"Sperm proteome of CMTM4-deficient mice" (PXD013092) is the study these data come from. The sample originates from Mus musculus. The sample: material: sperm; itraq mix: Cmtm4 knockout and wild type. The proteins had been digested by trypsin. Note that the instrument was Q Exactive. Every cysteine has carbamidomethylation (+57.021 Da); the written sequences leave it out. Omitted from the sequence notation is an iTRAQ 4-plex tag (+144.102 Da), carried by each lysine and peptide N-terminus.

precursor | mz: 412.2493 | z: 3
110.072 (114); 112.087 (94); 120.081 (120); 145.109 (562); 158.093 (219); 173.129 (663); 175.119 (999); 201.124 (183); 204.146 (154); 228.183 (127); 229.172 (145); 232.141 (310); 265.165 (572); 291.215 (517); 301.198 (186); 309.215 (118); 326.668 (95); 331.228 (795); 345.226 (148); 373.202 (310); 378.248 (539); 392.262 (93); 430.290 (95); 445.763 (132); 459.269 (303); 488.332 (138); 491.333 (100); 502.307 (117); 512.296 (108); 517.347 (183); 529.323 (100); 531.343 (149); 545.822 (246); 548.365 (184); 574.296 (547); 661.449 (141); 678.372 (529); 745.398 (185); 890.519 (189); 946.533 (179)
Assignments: 175.119 [y1], 548.365 [y3], 661.449 [y4], 331.228 [y4²⁺], 890.519 [y6], 445.763 [y6²⁺], 502.307 [y7²⁺], 232.141 [b1], 345.226 [b2], 459.269 [b3], 574.296 [b4], 158.093 [y1-NH3], 430.290 [y2-NH3], 531.343 [y3-NH3], 204.146 [a1], 112.087 [imm R-NH3], 145.109 [whole tag]
Top hit: SLNDITKR
Certainty: 0.99
PTMs: only the fixed ones; Calculated mass: 1233.7285 Da; Error: -1.9 ppm; Matched intensity: 48%; Bond coverage: 6 of 7; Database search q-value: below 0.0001; Source protein: ATP synthase peripheral stalk subunit OSCP, mitochondrial (Atp5po, Q9DB20); Residues: 91-98; Organism: Mus musculus; Order not fixed by the main ion series: T6-K7